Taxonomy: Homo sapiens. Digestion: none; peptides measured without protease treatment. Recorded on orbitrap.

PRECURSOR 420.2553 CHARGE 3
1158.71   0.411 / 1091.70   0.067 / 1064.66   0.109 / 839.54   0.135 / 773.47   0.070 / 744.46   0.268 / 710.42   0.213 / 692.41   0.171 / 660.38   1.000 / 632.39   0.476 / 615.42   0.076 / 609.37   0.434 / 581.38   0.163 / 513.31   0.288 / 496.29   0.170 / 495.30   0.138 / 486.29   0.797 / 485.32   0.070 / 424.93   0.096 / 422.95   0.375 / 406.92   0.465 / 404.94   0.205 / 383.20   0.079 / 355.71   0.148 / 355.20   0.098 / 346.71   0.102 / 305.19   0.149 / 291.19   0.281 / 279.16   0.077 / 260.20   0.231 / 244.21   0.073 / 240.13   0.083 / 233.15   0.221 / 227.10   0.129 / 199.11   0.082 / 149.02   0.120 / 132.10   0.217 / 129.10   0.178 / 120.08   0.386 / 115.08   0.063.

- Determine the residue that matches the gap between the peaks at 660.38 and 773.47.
  With a residue mass of 113.08, leucine or isoleucine (L/I) matches the gap of 113.09.

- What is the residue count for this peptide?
  It has 11 residues.

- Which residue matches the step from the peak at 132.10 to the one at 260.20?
  Here the gap is 128.10, a match for lysine (K) with its residue mass of 128.09.

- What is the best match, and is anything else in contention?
  #1 RVLGSFLPEKL, 99%

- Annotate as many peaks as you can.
  132.10 = y1, 260.20 = y2, 486.29 = y4, 513.31 = b5, 660.38 = b6, 773.47 = b7, 120.08 = b2-NH3++, 495.30 = b5-H2O, 496.29 = b5-NH3, 485.32 = a5, 632.39 = a6, 199.11 = PE-CO internal, 227.10 = PE internal, 355.20 = PEK internal

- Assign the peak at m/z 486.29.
  The ion at m/z 486.29 is y4, corresponding to the last 4 residues (PEKL), charge 1+.

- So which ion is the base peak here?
  At m/z 660.38 the ion is b6, which denotes the first 6 residues (RVLGSF), charge 1+.

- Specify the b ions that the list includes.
  b5, b6 and b7.

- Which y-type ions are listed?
  y1, y2 and y4.